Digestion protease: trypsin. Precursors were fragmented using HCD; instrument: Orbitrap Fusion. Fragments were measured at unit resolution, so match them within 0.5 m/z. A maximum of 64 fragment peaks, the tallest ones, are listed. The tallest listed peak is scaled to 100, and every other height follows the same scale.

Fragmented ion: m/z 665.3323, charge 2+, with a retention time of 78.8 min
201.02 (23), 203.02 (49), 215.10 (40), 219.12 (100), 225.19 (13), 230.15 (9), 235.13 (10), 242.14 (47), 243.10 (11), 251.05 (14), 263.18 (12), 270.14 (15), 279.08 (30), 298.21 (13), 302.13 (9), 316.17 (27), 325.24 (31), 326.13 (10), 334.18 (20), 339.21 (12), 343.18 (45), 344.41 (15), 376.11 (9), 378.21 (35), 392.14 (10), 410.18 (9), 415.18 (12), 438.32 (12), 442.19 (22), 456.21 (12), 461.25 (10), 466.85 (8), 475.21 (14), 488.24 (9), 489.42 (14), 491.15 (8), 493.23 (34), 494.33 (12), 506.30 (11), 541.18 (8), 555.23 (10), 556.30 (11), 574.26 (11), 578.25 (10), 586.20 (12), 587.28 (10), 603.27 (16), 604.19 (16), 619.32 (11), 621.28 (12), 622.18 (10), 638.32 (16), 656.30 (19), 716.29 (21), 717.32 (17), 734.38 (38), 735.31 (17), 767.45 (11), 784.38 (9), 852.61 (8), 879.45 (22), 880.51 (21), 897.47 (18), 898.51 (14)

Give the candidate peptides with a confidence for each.
1) IQTLYDYVDSL - 99%

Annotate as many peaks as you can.
| m/z | ion |
|---|---|
| 219.12 | y2 |
| 242.14 | b2 |
| 343.18 | b3 |
| 734.38 | b6 |
| 325.24 | b3-H2O |
| 316.17 | y3-H2O |
| 879.45 | b7-H2O |
| 334.18 | y3 |
| 656.30 | prec-H2O 2+ |
| 897.47 | b7 |
| 735.31 | b6 isotope |
| 225.19 | b2-NH3 |
| 438.32 | b4-H2O |
| 415.18 | y4-H2O |
| 456.21 | b4 |
| 619.32 | b5 |
| 578.25 | y5-H2O |

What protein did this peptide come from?
Plant UBX domain-containing protein 10 (PUX10, Q9M0N1), residues 426 to 436; the same sequence is also encoded elsewhere (other genes: 3).

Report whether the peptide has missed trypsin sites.
Missed sites: 0.

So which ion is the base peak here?
For m/z 219.12, the assignment is y2: the last 2 residues (SL), charge 1+.

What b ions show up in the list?
b2, b3, b4, b5, b6 and b7.